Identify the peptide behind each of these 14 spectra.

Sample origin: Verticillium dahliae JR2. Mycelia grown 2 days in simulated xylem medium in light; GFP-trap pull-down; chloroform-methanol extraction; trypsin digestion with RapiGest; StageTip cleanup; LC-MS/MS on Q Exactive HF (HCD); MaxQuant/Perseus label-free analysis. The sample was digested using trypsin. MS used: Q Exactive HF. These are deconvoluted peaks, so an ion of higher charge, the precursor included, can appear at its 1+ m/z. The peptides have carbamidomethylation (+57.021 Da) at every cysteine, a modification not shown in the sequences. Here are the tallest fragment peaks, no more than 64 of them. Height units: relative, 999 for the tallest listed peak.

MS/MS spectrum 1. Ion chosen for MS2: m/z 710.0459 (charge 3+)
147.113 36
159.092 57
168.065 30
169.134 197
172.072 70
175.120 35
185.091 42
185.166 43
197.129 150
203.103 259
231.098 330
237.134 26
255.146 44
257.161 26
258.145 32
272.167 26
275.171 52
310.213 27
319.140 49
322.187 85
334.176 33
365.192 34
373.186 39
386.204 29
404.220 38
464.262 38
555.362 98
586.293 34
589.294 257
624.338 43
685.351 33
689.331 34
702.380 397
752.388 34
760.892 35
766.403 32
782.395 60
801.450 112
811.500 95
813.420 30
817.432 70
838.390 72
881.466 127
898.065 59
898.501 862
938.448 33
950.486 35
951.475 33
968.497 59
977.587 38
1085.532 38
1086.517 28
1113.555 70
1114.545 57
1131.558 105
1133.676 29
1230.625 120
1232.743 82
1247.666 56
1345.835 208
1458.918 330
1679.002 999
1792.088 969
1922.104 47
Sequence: GNFVNIHVSYVPVIGQEQK - secure, 99%
Monoisotopic mass: 2127.1113 Da
Matched intensity: 36%
Assignments: 147.113 = y1 +K, 275.171 = y2 +Q, 589.294 = y5 +GQE, 702.380 = y6 +I, 801.450 = y7 +V, 898.501 = y8 +P, 1247.666 = y11 +SYV, 624.338 = y11++, 172.072 = b2 +GN, 319.140 = b3 +F, 782.395 = b7, 881.466 = b8 +V, 968.497 = b9 +S, 1131.558 = b10 +Y, 1230.625 = b11 +V, 257.161 = y2-H2O, 258.145 = y2-NH3, 386.204 = y3-H2O, 685.351 = y6-NH3, 950.486 = b9-H2O, 951.475 = b9-NH3, 1113.555 = b10-H2O, 310.213 = int. PVI, 365.192 = int. NIH, 464.262 = int. VNIH

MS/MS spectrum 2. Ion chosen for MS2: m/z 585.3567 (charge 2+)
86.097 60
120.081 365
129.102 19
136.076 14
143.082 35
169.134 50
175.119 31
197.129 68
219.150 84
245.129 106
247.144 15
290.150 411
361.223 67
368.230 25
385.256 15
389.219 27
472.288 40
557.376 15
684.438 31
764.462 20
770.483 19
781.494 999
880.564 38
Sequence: AAFVPVLSPLR - secure, 99%
Monoisotopic mass: 1168.6968 Da
Matched intensity: 93%
Assignments: 175.119 = y1 +R, 385.256 = y3 +PL, 472.288 = y4 +S, 684.438 = y6 +VL, 781.494 = y7 +P, 880.564 = y8 +V, 143.082 = b2 +AA, 290.150 = b3 +F, 389.219 = b4 +V, 368.230 = y3-NH3, 764.462 = y7-NH3, 361.223 = a4, 169.134 = int. VP-CO, 197.129 = int. VP, 219.150 = int. FV-CO, 247.144 = int. FV, 86.097 = imm L/I, 120.081 = imm F

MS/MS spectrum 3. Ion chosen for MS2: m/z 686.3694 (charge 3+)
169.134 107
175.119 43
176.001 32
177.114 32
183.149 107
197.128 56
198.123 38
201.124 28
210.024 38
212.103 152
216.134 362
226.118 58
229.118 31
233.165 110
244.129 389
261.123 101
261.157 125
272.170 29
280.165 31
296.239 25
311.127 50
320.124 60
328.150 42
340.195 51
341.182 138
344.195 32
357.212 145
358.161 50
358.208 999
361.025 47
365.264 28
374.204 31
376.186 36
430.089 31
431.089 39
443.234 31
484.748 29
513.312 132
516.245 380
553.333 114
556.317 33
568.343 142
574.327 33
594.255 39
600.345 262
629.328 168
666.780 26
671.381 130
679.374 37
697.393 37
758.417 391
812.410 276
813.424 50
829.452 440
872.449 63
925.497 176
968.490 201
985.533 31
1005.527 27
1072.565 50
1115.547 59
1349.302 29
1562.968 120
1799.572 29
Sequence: PTELEELVGFIASASPQIR - secure, 99%
Monoisotopic mass: 2056.0841 Da
Matched intensity: 27%
Assignments: 175.119 = y1 +R, 513.312 = y4 +PQI, 600.345 = y5 +S, 671.381 = y6 +A, 758.417 = y7 +S, 829.452 = y8 +A, 328.150 = b3 +PTE, 812.410 = b7, 968.490 = b9 +VG, 1072.565 = y10-NH3

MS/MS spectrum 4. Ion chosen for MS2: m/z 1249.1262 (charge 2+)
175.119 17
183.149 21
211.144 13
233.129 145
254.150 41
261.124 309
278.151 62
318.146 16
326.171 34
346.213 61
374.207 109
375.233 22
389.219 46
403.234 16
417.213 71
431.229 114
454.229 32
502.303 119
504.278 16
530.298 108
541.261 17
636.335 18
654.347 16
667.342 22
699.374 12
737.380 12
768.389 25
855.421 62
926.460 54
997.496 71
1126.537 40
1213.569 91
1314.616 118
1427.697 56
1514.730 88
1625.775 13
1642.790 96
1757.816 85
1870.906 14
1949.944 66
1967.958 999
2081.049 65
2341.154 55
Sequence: GVPYIPIDQSLTSEAASTYESIR - secure, 99%
Monoisotopic mass: 2496.2384 Da
Matched intensity: 91%
Assignments: 175.119 = y1 +R, 375.233 = y3 +SI, 504.278 = y4 +E, 667.342 = y5 +Y, 768.389 = y6 +T, 855.421 = y7 +S, 926.460 = y8 +A, 997.496 = y9 +A, 1126.537 = y10 +E, 1213.569 = y11 +S, 1314.616 = y12 +T, 1427.697 = y13 +L, 1514.730 = y14 +S, 1642.790 = y15 +Q, 1757.816 = y16 +D, 1870.906 = y17 +I, 1967.958 = y18 +P, 2081.049 = y19 +I, 2341.154 = y21 +PY, 254.150 = b3 +GVP, 417.213 = b4 +Y, 530.298 = b5 +I, 1949.944 = y18-H2O, 389.219 = a4, 502.303 = a5, 183.149 = int. IP-CO, 211.144 = int. IP, 233.129 = int. PY-CO, 261.124 = int. PY, 326.171 = int. PID, 374.207 = int. PYI, 454.229 = int. PIDQ, 541.261 = int. PIDQS, 654.347 = int. PIDQSL, 699.374 = int. PYIPID

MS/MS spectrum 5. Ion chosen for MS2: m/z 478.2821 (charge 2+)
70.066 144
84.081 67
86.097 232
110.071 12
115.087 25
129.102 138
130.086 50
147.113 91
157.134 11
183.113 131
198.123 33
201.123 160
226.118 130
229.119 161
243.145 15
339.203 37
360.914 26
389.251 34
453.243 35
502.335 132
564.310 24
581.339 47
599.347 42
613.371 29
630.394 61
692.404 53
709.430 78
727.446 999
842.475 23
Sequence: LDPQLNKK - secure, 99%
Monoisotopic mass: 954.5498 Da
Matched intensity: 87%
Assignments: 147.113 = y1 +K, 389.251 = y3 +NK, 502.335 = y4 +L, 630.394 = y5 +Q, 727.446 = y6 +P, 842.475 = y7 +D, 229.119 = b2 +LD, 129.102 = y1-H2O, 130.086 = y1-NH3, 613.371 = y5-NH3, 201.123 = a2, 198.123 = int. PQ-CO, 226.118 = int. PQ, 243.145 = int. NK, 339.203 = int. PQL, 453.243 = int. PQLN, 581.339 = int. PQLNK, 70.066 = imm P, 84.081 = imm K-NH3, 86.097 = imm L/I

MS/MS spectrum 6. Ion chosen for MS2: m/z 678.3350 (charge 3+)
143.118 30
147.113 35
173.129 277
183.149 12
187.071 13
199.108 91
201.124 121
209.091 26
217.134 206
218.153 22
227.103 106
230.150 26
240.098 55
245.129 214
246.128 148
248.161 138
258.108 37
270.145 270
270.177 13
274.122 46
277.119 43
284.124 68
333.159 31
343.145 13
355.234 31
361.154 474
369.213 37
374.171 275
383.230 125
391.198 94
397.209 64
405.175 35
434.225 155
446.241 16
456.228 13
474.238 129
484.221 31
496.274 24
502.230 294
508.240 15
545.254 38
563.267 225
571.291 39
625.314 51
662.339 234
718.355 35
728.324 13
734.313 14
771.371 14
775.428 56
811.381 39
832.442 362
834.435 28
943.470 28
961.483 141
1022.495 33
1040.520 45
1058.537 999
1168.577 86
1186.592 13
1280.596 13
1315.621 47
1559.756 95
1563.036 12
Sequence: SLCIPFEQPEGLVEGETK - secure, 99%
Monoisotopic mass: 2031.9823 Da
Matched intensity: 85%
Assignments: 147.113 = y1 +K, 248.161 = y2 +T, 434.225 = y4 +GE, 563.267 = y5 +E, 662.339 = y6 +V, 832.442 = y8 +GL, 961.483 = y9 +E, 1058.537 = y10 +P, 1186.592 = y11 +Q, 1559.756 = y14 +PFE, 201.124 = b2 +SL, 361.154 = b3 +C, 474.238 = b4 +I, 571.291 = b5 +P, 718.355 = b6 +F, 230.150 = y2-H2O, 545.254 = y5-H2O, 943.470 = y9-H2O, 1040.520 = y10-H2O, 1168.577 = y11-H2O, 771.371 = y14-H2O++, 343.145 = b3-H2O, 456.228 = b4-H2O, 173.129 = a2, 333.159 = a3, 446.241 = a4, 187.071 = int. EG, 199.108 = int. PE-CO, 209.091 = int. PE-H2O, 217.134 = int. PF-CO, 227.103 = int. PE, 240.098 = int. EQ-H2O, 245.129 = int. PF, 246.128 = int. LC-CO, 258.108 = int. EQ, 274.122 = int. LC, 277.119 = int. FE, 284.124 = int. PEG, 374.171 = int. PFE, 397.209 = int. PEGL, 405.175 = int. FEQ, 496.274 = int. PEGLV, 502.230 = int. PFEQ, 728.324 = int. PFEQPE

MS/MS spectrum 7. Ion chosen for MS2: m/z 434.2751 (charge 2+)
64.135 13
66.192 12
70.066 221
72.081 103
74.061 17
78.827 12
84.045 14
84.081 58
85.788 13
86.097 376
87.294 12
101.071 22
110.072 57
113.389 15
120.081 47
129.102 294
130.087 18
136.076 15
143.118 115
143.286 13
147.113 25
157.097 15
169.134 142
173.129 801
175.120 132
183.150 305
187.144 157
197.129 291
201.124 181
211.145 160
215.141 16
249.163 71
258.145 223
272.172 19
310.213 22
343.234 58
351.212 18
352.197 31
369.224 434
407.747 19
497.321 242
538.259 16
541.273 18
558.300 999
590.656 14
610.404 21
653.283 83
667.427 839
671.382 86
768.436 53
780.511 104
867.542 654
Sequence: SIGIKPPR - secure, 99%
Monoisotopic mass: 866.5338 Da
Matched intensity: 58%
Assignments: 175.120 = y1 +R, 272.172 = y2 +P, 369.224 = y3 +P, 497.321 = y4 +K, 249.163 = y4++, 610.404 = y5 +I, 667.427 = y6 +G, 780.511 = y7 +I, 201.124 = b2 +SI, 258.145 = b3 +G, 351.212 = y3-H2O, 352.197 = y3-NH3, 173.129 = a2, 867.542 = prec, 70.066 = imm P, 84.081 = imm K-NH3, 86.097 = imm L/I

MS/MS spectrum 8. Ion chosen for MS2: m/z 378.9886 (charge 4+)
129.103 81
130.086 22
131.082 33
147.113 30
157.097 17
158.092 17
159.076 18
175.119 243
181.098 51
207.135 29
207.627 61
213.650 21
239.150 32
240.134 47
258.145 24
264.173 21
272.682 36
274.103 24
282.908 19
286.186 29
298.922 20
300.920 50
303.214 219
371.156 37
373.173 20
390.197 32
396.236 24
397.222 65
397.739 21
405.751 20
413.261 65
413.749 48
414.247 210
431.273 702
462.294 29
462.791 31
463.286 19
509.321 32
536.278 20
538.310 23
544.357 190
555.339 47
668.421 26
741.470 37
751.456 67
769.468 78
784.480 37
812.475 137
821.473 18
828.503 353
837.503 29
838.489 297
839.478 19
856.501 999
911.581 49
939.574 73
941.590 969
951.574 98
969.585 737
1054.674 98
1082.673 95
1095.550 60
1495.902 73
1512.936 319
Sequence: YILPGVRAVLKQR - probable, 85%
Monoisotopic mass: 1511.9300 Da
Matched intensity: 52%
Assignments: 175.119 = y1 +R, 431.273 = y3 +KQ, 544.357 = y4 +L, 272.682 = y4++, 969.585 = b9, 1082.673 = b10 +L, 158.092 = y1-NH3, 413.261 = y3-H2O, 414.247 = y3-NH3, 207.627 = y3-NH3++, 951.574 = b9-H2O, 941.590 = a9, 1054.674 = a10, 1512.936 = prec

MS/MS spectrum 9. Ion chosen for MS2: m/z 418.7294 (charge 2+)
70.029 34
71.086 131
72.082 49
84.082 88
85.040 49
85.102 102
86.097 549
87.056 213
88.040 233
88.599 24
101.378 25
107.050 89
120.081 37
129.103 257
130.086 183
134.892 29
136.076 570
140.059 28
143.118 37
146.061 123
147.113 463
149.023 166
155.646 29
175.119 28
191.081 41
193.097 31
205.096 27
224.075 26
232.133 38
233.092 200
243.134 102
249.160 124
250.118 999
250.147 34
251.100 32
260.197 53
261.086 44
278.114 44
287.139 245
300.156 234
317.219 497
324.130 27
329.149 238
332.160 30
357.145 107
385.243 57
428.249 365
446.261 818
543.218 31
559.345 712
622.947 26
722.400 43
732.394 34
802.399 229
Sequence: NYIEGIK - secure, 99%
Monoisotopic mass: 835.4440 Da
Matched intensity: 69%
Assignments: 147.113 = y1 +K, 260.197 = y2 +I, 317.219 = y3 +G, 446.261 = y4 +E, 559.345 = y5 +I, 278.114 = b2 +NY, 129.103 = y1-H2O, 130.086 = y1-NH3, 428.249 = y4-H2O, 261.086 = b2-NH3, 87.056 = a1, 250.118 = a2, 243.134 = int. IE, 300.156 = int. IEG, 84.082 = imm K-NH3, 86.097 = imm L/I, 136.076 = imm Y

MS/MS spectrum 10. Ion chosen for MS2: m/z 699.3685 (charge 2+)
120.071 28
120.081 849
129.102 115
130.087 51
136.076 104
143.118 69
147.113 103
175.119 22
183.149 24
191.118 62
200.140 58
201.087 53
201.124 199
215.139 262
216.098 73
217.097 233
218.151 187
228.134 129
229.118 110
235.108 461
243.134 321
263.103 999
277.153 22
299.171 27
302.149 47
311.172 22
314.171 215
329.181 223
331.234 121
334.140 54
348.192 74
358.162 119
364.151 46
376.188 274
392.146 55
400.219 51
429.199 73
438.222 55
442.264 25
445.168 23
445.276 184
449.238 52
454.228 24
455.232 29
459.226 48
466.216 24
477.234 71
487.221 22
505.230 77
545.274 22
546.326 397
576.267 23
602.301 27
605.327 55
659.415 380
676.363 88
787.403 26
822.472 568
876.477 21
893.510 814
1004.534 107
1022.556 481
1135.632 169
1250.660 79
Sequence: FDLEAYLTNLAK - secure, 99%
Monoisotopic mass: 1396.7238 Da
Matched intensity: 90%
Assignments: 147.113 = y1 +K, 218.151 = y2 +A, 331.234 = y3 +L, 445.276 = y4 +N, 546.326 = y5 +T, 659.415 = y6 +L, 822.472 = y7 +Y, 893.510 = y8 +A, 1022.556 = y9 +E, 1135.632 = y10 +L, 1250.660 = y11 +D, 263.103 = b2 +FD, 376.188 = b3 +L, 505.230 = b4 +E, 576.267 = b5 +A, 129.102 = y1-H2O, 130.087 = y1-NH3, 200.140 = y2-H2O, 201.124 = y2-NH3, 876.477 = y8-NH3, 1004.534 = y9-H2O, 487.221 = b4-H2O, 235.108 = a2, 348.192 = a3, 477.234 = a4, 201.087 = int. EA, 215.139 = int. LT, 216.098 = int. TN, 228.134 = int. NL, 229.118 = int. DL, 243.134 = int. LE, 277.153 = int. YL, 299.171 = int. NLA, 311.172 = int. LTN-H2O, 314.171 = int. LEA, 329.181 = int. LTN, 358.162 = int. DLE, 364.151 = int. EAY, 400.219 = int. TNLA, 429.199 = int. DLEA, 442.264 = int. LTNL, 449.238 = int. AYLT, 120.081 = imm F, 136.076 = imm Y

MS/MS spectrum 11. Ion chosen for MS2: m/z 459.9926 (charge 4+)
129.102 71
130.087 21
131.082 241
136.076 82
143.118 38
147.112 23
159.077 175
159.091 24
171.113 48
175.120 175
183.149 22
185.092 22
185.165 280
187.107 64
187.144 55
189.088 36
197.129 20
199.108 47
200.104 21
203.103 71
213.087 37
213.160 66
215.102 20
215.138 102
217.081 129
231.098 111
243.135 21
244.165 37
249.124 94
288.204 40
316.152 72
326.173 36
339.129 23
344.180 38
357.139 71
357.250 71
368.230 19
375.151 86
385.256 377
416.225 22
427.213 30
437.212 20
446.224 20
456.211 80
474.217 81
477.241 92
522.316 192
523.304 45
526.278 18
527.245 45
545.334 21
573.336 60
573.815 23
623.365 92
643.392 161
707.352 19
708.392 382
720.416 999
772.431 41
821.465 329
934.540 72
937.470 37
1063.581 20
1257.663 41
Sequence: SATDVAQTELTPTHPIR - secure, 99%
Monoisotopic mass: 1835.9377 Da
Matched intensity: 69%
Assignments: 175.120 = y1 +R, 288.204 = y2 +I, 385.256 = y3 +P, 522.316 = y4 +H, 623.365 = y5 +T, 720.416 = y6 +P, 821.465 = y7 +T, 934.540 = y8 +L, 159.077 = b2 +SA, 375.151 = b4 +TD, 474.217 = b5 +V, 368.230 = y3-NH3, 573.815 = y10-H2O++, 357.139 = b4-H2O, 456.211 = b5-H2O, 527.245 = b6-H2O, 131.082 = a2, 446.224 = a5, 143.118 = int. VA-CO, 171.113 = int. VA, 187.107 = int. DV-CO, 187.144 = int. LT-CO, 189.088 = int. TD-CO, 197.129 = int. LT-H2O, 199.108 = int. TP, 200.104 = int. AQ, 203.103 = int. TE-CO, 213.087 = int. TE-H2O, 215.102 = int. DV, 215.138 = int. LT, 217.081 = int. TD, 231.098 = int. TE, 243.135 = int. EL, 316.152 = int. TDV, 326.173 = int. TEL-H2O, 344.180 = int. TEL, 437.212 = int. TPTH

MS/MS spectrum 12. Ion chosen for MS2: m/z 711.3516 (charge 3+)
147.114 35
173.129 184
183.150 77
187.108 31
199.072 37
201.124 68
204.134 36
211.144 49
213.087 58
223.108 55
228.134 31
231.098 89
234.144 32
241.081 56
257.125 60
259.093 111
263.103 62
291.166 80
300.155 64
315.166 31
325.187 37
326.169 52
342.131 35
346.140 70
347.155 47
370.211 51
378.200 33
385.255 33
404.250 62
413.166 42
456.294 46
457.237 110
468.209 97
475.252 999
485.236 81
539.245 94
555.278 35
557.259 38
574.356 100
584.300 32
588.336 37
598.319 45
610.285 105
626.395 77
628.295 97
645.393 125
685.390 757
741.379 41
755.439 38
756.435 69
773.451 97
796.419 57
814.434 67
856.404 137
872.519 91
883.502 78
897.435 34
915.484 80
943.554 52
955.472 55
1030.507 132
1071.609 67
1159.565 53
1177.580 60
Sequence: EEIGGAALDVFDTEPLPGSSK - secure, 99%
Monoisotopic mass: 2131.0321 Da
Matched intensity: 64%
Assignments: 147.114 = y1 +K, 234.144 = y2 +S, 378.200 = y4 +GS, 475.252 = y5 +P, 588.336 = y6 +L, 685.390 = y7 +P, 814.434 = y8 +E, 915.484 = y9 +T, 1030.507 = y10 +D, 1177.580 = y11 +F, 259.093 = b2 +EE, 557.259 = b6, 628.295 = b7 +A, 741.379 = b8 +L, 856.404 = b9 +D, 955.472 = b10 +V, 457.237 = y5-H2O, 796.419 = y8-H2O, 1159.565 = y11-H2O, 241.081 = b2-H2O, 468.209 = b5-H2O, 539.245 = b6-H2O, 610.285 = b7-H2O, 231.098 = a2, 183.150 = int. PL-CO, 211.144 = int. PL, 228.134 = int. IGG, 257.125 = int. GGAA, 263.103 = int. FD, 300.155 = int. EIG

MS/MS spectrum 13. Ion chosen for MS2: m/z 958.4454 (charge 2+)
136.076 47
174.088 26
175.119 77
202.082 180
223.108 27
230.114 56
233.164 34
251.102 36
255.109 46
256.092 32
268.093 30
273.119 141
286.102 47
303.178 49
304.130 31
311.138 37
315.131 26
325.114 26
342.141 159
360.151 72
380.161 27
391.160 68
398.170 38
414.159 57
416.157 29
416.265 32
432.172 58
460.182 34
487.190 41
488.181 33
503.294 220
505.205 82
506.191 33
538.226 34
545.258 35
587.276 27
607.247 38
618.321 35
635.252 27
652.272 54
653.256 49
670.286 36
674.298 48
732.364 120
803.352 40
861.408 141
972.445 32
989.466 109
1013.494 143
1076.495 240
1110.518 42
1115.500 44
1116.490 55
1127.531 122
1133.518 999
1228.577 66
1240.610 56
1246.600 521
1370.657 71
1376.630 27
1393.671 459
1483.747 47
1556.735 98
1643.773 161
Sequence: NSASYFLGSQENDSLQR - secure, 99%
Monoisotopic mass: 1914.8708 Da
Matched intensity: 76%
Assignments: 175.119 = y1 +R, 303.178 = y2 +Q, 416.265 = y3 +L, 503.294 = y4 +S, 618.321 = y5 +D, 732.364 = y6 +N, 861.408 = y7 +E, 989.466 = y8 +Q, 1076.495 = y9 +S, 1133.518 = y10 +G, 1246.600 = y11 +L, 1393.671 = y12 +F, 1556.735 = y13 +Y, 1643.773 = y14 +S, 202.082 = b2 +NS, 273.119 = b3 +A, 360.151 = b4 +S, 670.286 = b6 +YF, 972.445 = y8-NH3, 1115.500 = y10-H2O, 1116.490 = y10-NH3, 255.109 = b3-H2O, 256.092 = b3-NH3, 342.141 = b4-H2O, 505.205 = b5-H2O, 506.191 = b5-NH3, 652.272 = b6-H2O, 653.256 = b6-NH3, 174.088 = a2, 223.108 = int. SY-CO, 251.102 = int. SY, 311.138 = int. YF, 380.161 = int. SYF-H2O, 398.170 = int. SYF, 136.076 = imm Y

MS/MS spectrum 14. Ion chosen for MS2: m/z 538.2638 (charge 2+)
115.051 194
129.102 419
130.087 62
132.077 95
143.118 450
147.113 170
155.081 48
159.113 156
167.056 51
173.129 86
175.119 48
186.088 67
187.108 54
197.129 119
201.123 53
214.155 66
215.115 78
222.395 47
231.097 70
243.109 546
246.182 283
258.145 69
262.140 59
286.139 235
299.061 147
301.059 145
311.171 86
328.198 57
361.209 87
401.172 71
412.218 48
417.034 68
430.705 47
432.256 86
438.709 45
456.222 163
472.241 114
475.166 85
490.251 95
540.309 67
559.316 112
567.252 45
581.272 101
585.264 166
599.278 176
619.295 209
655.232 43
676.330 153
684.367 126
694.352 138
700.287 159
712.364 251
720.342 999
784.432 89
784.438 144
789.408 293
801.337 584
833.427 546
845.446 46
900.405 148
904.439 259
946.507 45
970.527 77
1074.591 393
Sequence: GGQITEEDVK - probable, 90%
Monoisotopic mass: 1074.5193 Da
Matched intensity: 38%
Assignments: 147.113 = y1 +K, 246.182 = y2 +V, 361.209 = y3 +D, 490.251 = y4 +E, 619.295 = y5 +E, 720.342 = y6 +T, 833.427 = y7 +I, 115.051 = b2 +GG, 243.109 = b3 +Q, 129.102 = y1-H2O, 130.087 = y1-NH3, 472.241 = y4-H2O, 215.115 = a3, 475.166 = int. TEED